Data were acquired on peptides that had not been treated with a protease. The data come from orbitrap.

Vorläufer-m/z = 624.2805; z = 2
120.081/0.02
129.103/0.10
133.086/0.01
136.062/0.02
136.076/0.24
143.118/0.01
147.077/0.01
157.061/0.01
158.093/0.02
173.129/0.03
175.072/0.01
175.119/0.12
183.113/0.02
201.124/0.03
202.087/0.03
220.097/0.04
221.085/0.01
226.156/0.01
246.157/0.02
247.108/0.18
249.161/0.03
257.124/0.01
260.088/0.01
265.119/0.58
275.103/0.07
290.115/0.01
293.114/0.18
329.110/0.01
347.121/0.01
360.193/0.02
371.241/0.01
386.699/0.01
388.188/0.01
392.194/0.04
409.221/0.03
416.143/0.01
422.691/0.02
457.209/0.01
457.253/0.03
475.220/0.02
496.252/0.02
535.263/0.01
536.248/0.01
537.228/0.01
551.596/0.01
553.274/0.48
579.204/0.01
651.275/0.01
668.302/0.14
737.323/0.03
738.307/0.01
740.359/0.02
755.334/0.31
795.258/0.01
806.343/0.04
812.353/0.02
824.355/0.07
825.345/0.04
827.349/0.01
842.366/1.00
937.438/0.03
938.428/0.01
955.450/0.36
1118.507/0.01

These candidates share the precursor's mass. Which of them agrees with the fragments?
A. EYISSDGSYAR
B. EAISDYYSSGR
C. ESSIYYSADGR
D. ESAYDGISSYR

It's A: EYISSDGSYAR.

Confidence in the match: confident, 99%
Fragment ions: y1 175.12, y2 246.16, y3 409.22, y4 496.25, y5 553.27, y6 668.30, y7 755.33, y8 842.37, y9 955.45, y10 1118.51, b2 293.11, y1-NH3 158.09, y3-NH3 392.19, y5-H2O 535.26, y5-NH3 536.25, y6-NH3 651.28, y7-H2O 737.32, y7-NH3 738.31, y8-H2O 824.36, y8-NH3 825.35, y9-H2O 937.44, y9-NH3 938.43, b2-H2O 275.10, b3-H2O 388.19, b4-H2O 475.22, a2 265.12, SS-CO internal 147.08, SS-H2O internal 157.06, IS-CO internal 173.13, SS internal 175.07, IS-H2O internal 183.11, IS internal 201.12, SDG internal 260.09, SSDG internal 347.12, Imm-Y 136.08